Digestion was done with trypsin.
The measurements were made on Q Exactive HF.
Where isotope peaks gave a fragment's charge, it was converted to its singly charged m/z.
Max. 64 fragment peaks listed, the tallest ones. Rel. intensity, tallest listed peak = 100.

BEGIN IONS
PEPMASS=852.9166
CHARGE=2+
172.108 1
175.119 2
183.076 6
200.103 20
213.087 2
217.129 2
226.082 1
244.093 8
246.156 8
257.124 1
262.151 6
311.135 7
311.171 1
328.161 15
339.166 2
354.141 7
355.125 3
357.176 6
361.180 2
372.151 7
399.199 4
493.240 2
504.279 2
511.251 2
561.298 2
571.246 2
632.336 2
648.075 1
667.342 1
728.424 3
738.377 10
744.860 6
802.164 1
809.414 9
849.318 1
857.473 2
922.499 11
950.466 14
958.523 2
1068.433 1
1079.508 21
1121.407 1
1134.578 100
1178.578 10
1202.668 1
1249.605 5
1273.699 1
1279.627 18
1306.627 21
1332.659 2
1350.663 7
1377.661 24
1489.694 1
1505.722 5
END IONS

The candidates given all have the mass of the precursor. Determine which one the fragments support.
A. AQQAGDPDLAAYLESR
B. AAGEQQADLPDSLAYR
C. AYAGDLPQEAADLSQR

Selected: A, AQQAGDPDLAAYLESR. b and y ions matched: 16 for A, 3 for B and 1 for C.

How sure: 99%
Fragment annotation:
m/z 172.11: a2
m/z 175.12: y1
m/z 183.08: b2-17
m/z 200.10: b2
m/z 213.09: internal DP
m/z 244.09: internal AGD
m/z 257.12: internal QQ
m/z 262.15: y2
m/z 311.14: b3-17
m/z 328.16: b3
m/z 372.15: internal QAGD
m/z 399.20: b4
m/z 504.28: y4
m/z 571.25: b6
m/z 667.34: y5
m/z 738.38: y6
m/z 809.41: y7
m/z 922.50: y8
m/z 1134.58: y10
m/z 1249.61: y11
m/z 1306.63: y12
m/z 1377.66: y13
m/z 1505.72: y14